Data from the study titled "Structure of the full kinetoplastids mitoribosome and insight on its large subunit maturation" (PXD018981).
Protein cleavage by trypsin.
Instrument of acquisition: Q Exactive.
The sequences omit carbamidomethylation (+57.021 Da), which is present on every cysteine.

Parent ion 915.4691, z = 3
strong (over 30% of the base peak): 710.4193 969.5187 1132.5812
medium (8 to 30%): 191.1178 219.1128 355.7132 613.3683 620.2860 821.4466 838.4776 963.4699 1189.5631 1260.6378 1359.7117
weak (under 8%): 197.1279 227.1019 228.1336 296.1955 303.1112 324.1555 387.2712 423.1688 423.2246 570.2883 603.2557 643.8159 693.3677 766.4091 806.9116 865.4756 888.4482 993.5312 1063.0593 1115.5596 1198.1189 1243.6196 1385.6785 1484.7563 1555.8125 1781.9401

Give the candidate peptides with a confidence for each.
AFMGNVSGKAPEPVVQYMQPPEVLR
Certainty: 99%

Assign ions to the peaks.
710.42 → y6+
1132.58 → y9+
969.52 → y8+
838.48 → y7+
1260.64 → y10+
963.47 → b10+
1189.56 → b12+
355.71 → y6++
219.11 → b2+
1359.71 → y11+
613.37 → y5+
620.29 → b6+
821.45 → y7-NH3+
191.12 → a2+
1781.94 → y15+
603.26 → b6-NH3+
1385.68 → b14+
197.13 → internal PV
228.13 → internal VQ
227.10 → internal PE
1484.76 → b15+
423.22 → internal PEPV
423.17 → internal QYM
324.16 → internal PEP
1243.62 → y10-NH3+
303.11 → internal MGN
1063.06 → y19++
643.82 → b13++
806.91 → b16++
387.27 → y3+
296.20 → internal PVV
1198.12 → y22++
1115.56 → y9-NH3+
888.45 → b17++

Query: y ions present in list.
y3, y5, y6, y7, y8, y9, y10, y11, y15, y19 and y22.

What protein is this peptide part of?
Uncharacterized protein (C3747_136g108, A0A2V2W9E3, Trypanosoma cruzi), residues 660 to 684 (not unique: other genes encoding it, 3).

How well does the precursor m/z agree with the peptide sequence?
A theoretical m/z of 915.4681 puts the error at +1.1 ppm.